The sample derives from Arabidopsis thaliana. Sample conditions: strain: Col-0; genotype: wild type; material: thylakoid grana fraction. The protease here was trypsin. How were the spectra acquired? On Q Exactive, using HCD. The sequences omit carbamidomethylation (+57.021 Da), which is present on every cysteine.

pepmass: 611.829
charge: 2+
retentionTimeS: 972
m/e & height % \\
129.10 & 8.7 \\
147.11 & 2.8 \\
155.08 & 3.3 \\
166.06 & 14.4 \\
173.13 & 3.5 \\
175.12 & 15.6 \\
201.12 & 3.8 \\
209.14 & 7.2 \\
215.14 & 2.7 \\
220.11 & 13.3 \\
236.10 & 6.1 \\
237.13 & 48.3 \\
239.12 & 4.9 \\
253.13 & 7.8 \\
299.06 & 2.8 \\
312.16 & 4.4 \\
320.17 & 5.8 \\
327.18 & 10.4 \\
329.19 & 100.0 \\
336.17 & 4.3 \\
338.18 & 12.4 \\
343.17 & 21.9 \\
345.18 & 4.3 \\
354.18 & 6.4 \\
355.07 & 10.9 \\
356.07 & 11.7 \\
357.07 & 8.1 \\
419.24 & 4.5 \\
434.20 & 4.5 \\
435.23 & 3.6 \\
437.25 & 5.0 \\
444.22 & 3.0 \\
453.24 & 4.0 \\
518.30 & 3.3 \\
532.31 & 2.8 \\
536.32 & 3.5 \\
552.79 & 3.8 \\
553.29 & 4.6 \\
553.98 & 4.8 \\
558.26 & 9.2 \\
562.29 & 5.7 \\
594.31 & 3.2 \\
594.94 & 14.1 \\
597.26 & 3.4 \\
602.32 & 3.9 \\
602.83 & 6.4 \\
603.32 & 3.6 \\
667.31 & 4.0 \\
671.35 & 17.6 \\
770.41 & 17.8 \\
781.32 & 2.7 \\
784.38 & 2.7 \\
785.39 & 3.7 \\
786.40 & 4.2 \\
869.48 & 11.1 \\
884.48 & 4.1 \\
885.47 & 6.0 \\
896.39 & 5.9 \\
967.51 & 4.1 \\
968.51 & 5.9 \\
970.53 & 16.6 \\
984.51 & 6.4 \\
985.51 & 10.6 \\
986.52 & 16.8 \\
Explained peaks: none
Matches: no peptide assigned
Neutral mass: 1221.643 Da